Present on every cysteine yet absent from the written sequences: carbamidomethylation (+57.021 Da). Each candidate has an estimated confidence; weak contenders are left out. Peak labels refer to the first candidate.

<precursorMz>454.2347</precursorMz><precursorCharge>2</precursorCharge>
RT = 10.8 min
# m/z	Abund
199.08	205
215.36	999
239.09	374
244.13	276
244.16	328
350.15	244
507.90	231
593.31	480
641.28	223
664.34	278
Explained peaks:
- y2+, 244.16
- y5+, 593.31
- y6+, 664.34
- b3+, 244.13
- PDH internal, 350.15
Peptide candidates:
1. SGVAPDHPK (90%)
Calculated monoisotopic mass: 906.4559 Da; Error: -1.2 ppm; Share of listed intensity explained: 44%; Backbone bonds with an ion: 3 of 8; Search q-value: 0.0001; Measured neutral mass: 906.455 Da; Residues the ladder does not order: S1-V3, P5-H7, P8-K9

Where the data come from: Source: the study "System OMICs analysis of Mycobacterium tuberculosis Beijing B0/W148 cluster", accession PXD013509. The sample analysed here came from Mycobacterium tuberculosis. Digest: trypsin. Mass spectrometer: Q Exactive.